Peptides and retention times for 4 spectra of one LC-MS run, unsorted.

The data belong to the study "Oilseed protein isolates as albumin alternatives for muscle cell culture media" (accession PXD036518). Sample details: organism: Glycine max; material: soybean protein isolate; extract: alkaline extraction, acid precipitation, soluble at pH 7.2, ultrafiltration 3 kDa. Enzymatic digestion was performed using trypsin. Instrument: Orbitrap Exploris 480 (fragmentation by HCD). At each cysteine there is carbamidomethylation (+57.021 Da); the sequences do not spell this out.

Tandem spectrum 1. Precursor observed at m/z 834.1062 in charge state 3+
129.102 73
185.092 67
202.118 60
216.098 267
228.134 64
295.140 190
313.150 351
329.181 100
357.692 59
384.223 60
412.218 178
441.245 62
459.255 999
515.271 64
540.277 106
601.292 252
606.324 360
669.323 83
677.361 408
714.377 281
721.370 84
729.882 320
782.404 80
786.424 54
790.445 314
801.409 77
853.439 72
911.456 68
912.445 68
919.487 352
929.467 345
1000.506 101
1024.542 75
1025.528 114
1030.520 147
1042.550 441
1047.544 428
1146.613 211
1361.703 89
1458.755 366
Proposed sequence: GSKDNVISQIPSQVQELAFPGSAK
Probability correct: 0.99
Marked peaks: 459.255 is y5+; 606.324 is y6+; 677.361 is y7+; 790.445 is y8+; 919.487 is y9+; 1047.544 is y10+; 1146.613 is y11+; 1361.703 is y13+; 1458.755 is y14+; 729.882 is y14++; 786.424 is y15++; 601.292 is b6+; 714.377 is b7+; 357.692 is b7++; 801.409 is b8+; 929.467 is b9+; 1042.550 is b10+; 129.102 is y1-H2O+; 441.245 is y5-H2O+; 1030.520 is y10-NH3+; 515.271 is y10-H2O++; 721.370 is y14-NH3++; 911.456 is b9-H2O+; 912.445 is b9-NH3+; 1024.542 is b10-H2O+; 1025.528 is b10-NH3+; 782.404 is b15-H2O++; 185.092 is internal-PS; 216.098 is internal-SQ; 228.134 is internal-QV; 295.140 is internal-PSQ-H2O; 313.150 is internal-PSQ; 329.181 is internal-ISQ; 412.218 is internal-PSQV; 540.277 is internal-PSQVQ; 669.323 is internal-PSQVQE
Retention time: 55.8 min

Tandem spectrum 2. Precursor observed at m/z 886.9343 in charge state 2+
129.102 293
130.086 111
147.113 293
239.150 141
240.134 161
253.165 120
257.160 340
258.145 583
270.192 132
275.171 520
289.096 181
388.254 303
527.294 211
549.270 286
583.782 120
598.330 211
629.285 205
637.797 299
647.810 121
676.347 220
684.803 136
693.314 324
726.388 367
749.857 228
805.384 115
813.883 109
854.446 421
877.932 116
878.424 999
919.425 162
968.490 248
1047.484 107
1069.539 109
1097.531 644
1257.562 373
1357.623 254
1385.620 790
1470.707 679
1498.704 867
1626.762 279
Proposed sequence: LREQAQQNECQIQK
Probability correct: 0.99
Marked peaks: 147.113 is y1+; 275.171 is y2+; 388.254 is y3+; 676.347 is y5+; 805.384 is y6+; 919.425 is y7+; 1047.484 is y8+; 270.192 is b2+; 527.294 is b4+; 598.330 is b5+; 726.388 is b6+; 854.446 is b7+; 968.490 is b8+; 1097.531 is b9+; 549.270 is b9++; 1257.562 is b10+; 629.285 is b10++; 1385.620 is b11+; 693.314 is b11++; 1498.704 is b12+; 749.857 is b12++; 1626.762 is b13+; 813.883 is b13++; 129.102 is y1-H2O+; 130.086 is y1-NH3+; 257.160 is y2-H2O+; 258.145 is y2-NH3+; 1357.623 is y11-NH3+; 253.165 is b2-NH3+; 684.803 is b11-NH3++; 1069.539 is a9+; 1470.707 is a12+; 877.932 is prec-H2O++; 878.424 is prec-NH3++; 289.096 is internal-CQ
Retention time: 30.6 min

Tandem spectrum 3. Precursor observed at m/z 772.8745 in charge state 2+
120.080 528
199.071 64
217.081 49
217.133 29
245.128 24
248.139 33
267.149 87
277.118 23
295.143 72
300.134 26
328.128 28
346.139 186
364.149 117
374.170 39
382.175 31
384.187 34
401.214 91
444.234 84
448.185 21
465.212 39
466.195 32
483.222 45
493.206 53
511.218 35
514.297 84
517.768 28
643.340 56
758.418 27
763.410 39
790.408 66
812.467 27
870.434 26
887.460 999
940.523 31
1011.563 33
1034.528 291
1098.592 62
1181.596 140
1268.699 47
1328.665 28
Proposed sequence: ESFFFPFELPRE
Probability correct: 0.99
Marked peaks: 401.214 is y3+; 514.297 is y4+; 643.340 is y5+; 790.408 is y6+; 887.460 is y7+; 444.234 is y7++; 1034.528 is y8+; 517.768 is y8++; 1181.596 is y9+; 1328.665 is y10+; 217.081 is b2+; 364.149 is b3+; 511.218 is b4+; 384.187 is y3-NH3+; 870.434 is y7-NH3+; 199.071 is b2-H2O+; 346.139 is b3-H2O+; 493.206 is b4-H2O+; 483.222 is a4+; 217.133 is internal-FP-CO; 245.128 is internal-FP; 267.149 is internal-FF-CO; 277.118 is internal-FE; 295.143 is internal-FF; 374.170 is internal-PFE; 382.175 is internal-SFF; 120.080 is imm(F)
Retention time: 67.3 min

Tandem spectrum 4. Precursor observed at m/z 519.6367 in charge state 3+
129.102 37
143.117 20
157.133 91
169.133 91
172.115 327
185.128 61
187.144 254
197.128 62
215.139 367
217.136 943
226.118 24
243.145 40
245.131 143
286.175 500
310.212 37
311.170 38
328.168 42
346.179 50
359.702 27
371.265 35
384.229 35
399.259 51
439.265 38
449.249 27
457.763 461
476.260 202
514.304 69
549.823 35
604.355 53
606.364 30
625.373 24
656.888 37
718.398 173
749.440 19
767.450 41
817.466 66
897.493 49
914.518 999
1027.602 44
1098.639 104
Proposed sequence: MITLAIPVNKPGRF
Probability correct: 0.99
Marked peaks: 476.260 is y4+; 604.355 is y5+; 718.398 is y6+; 359.702 is y6++; 817.466 is y7+; 914.518 is y8+; 457.763 is y8++; 1027.602 is y9+; 514.304 is y9++; 1098.639 is y10+; 549.823 is y10++; 606.364 is y11++; 656.888 is y12++; 245.131 is b2+; 346.179 is b3+; 897.493 is y8-NH3+; 449.249 is y8-NH3++; 328.168 is b3-H2O+; 625.373 is b6-H2O+; 217.136 is a2+; 157.133 is internal-LA-CO; 169.133 is internal-PV-CO; 185.128 is internal-LA; 187.144 is internal-IT-CO; 197.128 is internal-PV; 215.139 is internal-IT; 243.145 is internal-NK; 286.175 is internal-TLA; 310.212 is internal-IPV; 311.170 is internal-PVN; 399.259 is internal-ITLA; 439.265 is internal-PVNK
Retention time: 50.2 min